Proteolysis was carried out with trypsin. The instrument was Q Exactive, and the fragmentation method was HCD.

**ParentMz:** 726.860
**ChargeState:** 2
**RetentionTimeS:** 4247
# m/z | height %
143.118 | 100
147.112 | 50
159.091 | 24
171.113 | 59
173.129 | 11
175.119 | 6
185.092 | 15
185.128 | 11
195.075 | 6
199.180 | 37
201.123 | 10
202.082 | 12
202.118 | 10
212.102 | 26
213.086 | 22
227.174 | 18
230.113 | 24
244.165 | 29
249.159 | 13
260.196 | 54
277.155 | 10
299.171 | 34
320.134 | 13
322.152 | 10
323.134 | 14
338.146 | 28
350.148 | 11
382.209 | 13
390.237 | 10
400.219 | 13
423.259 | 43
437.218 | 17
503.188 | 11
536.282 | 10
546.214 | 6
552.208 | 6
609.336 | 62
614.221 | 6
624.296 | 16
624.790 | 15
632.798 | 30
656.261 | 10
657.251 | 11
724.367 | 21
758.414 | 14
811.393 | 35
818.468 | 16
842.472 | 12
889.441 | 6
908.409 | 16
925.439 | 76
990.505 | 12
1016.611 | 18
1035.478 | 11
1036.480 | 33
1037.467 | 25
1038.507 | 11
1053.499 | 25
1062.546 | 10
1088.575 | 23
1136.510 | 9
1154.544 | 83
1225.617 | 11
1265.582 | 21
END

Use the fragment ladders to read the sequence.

Precursor at m/z 726.860 and 2+, hence neutral mass 1451.705 Da.

y series | from C-terminus | start H2O + H+ (19.018):
y1 147.112: +128.094 = K
y2 260.196: +113.084 = L/I
y3 423.259: +163.063 = Y
y4 609.336: +186.077 = W
y5 724.367: +115.031 = D
y6 811.393: +87.026 = S
y7 925.439: +114.046 = N
y8 1053.499: +128.060 = Q
y9 1154.544: +101.045 = T
Remaining mass between the last y ion and MH+: 298.17 = unidentified residues

With a proton (1.007) as the starting point, the b ladder from the N-terminus reads:
b2 171.113: +170.106 = a mass that would fit A + V, or G + L/I
b3 299.171: +128.058 = Q
b4 400.219: +101.048 = T

Partial sequence: [170.106 Da]QTQNSDWYLK. L = Leu or Ile.

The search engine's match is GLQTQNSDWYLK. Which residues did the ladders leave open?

The gap of 170.106 is GL, calculated 170.106.
Whole peptide: calculated 1451.704 Da, measured 1451.705.

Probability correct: 0.99
Peaks accounted for:
- a2, 143.118
- y1, 147.112
- Imm-W, 159.091
- b2, 171.113
- internal NS, 202.082
- internal QT-CO, 202.118
- internal QT-H2O, 212.102
- internal QT, 230.113
- internal YL-CO, 249.159
- y2, 260.196
- internal YL, 277.155
- b3, 299.171
- internal WY-CO, 322.152
- internal WY, 350.148
- b4-H2O, 382.209
- b4, 400.219
- y3, 423.259
- internal NSDW, 503.188
- internal SDWY, 552.208
- y4, 609.336
- y10-H2O^2+, 632.798
- y5, 724.367
- y6, 811.393
- y7-NH3, 908.409
- y7, 925.439
- y8-H2O, 1035.478
- y8-NH3, 1036.480
- y8, 1053.499
- y9, 1154.544
- y10-NH3, 1265.582